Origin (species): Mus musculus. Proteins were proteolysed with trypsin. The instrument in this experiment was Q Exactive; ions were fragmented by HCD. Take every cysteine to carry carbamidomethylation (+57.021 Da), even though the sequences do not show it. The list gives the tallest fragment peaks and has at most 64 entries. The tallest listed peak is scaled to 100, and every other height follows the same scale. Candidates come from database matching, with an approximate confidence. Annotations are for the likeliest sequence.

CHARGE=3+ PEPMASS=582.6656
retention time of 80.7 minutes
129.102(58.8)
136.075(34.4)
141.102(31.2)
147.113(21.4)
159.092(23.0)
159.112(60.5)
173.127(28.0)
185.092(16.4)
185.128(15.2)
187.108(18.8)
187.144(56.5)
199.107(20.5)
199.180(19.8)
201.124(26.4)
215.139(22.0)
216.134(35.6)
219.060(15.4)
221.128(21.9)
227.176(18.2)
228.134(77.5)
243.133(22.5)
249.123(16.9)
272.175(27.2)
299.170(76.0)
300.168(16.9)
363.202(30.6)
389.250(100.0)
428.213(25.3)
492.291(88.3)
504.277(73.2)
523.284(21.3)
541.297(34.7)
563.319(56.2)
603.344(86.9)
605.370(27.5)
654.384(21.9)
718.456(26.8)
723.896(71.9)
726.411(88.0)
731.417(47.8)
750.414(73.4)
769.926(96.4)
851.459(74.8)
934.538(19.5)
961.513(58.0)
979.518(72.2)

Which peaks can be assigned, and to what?
147.113,y1
389.250,y2
504.277,y3
603.344,y4
750.414,y5
851.459,y6
979.518,y8
228.134,b2
299.170,b3
541.297,b5
654.384,b6
129.102,y1-H2O
961.513,y8-H2O
523.284,b5-H2O
185.128,internal-AL
199.180,internal-LL-CO
215.139,internal-LE-CO
221.128,internal-TF-CO
227.176,internal-LL
243.133,internal-LE
249.123,internal-TF
428.213,internal-NALE

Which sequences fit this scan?
INALELLGATFVDK[GG]K, high, 99%

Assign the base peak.
The ion observed at m/z 389.250 is y2. It represents the last 2 residues (KK), charge 1+.